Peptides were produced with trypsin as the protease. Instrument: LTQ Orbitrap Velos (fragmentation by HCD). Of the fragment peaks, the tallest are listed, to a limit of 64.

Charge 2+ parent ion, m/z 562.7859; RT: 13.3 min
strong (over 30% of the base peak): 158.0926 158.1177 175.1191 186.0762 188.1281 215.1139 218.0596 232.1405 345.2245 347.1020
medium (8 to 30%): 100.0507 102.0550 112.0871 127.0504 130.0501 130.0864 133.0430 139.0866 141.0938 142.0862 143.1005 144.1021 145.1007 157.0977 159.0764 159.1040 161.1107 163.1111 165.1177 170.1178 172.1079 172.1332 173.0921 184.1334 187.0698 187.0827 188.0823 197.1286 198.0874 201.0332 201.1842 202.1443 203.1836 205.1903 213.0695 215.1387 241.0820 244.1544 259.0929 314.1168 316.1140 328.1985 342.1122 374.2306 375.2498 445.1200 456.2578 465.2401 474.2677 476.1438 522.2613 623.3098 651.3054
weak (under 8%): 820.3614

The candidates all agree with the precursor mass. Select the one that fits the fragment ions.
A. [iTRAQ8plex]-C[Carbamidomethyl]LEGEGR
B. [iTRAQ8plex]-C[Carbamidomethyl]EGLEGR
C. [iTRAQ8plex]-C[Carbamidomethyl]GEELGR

Answer C: [iTRAQ8plex]-C[Carbamidomethyl]GEELGR. The matched b and y ions number 3 for A, 5 for B and 7 for C.

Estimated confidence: 99%
Matched peaks:
y1 175.12
y2 232.14
y3 345.22
y4 474.27
b1 465.24
b2 522.26
b3 651.31
y1-17 158.09
y2-17 215.11
y3-17 328.20
y4-18 456.26
a3 623.31
internal GEE 316.11
imm E 102.06
imm R-17 112.09
imm C(cam) 133.04